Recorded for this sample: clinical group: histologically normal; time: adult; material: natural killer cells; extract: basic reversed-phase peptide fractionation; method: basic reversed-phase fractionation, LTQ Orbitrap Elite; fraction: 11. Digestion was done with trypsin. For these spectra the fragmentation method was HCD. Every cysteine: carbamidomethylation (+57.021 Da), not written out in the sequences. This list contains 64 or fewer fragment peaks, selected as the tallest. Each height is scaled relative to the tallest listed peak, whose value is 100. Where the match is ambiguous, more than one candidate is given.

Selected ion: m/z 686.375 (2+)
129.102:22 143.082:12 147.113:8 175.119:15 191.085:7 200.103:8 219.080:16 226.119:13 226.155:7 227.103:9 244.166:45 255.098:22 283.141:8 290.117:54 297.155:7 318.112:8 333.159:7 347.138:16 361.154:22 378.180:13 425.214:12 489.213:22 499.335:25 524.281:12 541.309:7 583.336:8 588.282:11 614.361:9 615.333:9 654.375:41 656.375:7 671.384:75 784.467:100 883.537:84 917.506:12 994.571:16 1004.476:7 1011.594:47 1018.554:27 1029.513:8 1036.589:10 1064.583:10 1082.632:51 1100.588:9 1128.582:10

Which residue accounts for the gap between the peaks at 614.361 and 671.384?
The spacing of 57.023 matches glycine (G), whose residue mass is 57.021.

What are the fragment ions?
y1+ +K at 147.11; y2+ +P at 244.17; y4+ +RV at 499.34; y5+ +D at 614.36; y6+ +G at 671.38; y7+ +I at 784.47; y8+ +V at 883.54; y9+ +Q at 1011.59; y10+ +A at 1082.63; y11++ +M[Oxidation] at 615.33; b2+ +AA at 143.08; b3+ +M[Oxidation] at 290.12; b4+ +A at 361.15; b5+ +Q at 489.21; b6+ +V at 588.28; b10+ at 1029.51; b11+ +V at 1128.58; y1-H2O+ at 129.10; y2-H2O+ at 226.16; y9-NH3+ at 994.57; y11-CH4SO++ at 583.34; b3-CH4SO+ at 226.12; b4-CH4SO+ at 297.16; b5-CH4SO+ at 425.21; b6-CH4SO+ at 524.28; b11-CH4SO+ at 1064.58; a4+ at 333.16; a11+ at 1100.59; prec-CH4SO++ at 654.38; internal AM[Oxidation]-CO at 191.09; internal AQ at 200.10; internal AM[Oxidation] at 219.08; internal M[Oxidation]AQ at 347.14

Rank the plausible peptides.
AAM[Oxidation]AQVIGDRVPK (almost certain, 99%)

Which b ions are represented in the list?
b2, b3, b4, b5, b6, b10 and b11.

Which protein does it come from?
N-acylethanolamine-hydrolyzing acid amidase (NAAA, Q02083), residues 62 to 74.

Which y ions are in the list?
y1, y2, y4, y5, y6, y7, y8, y9, y10 and y11.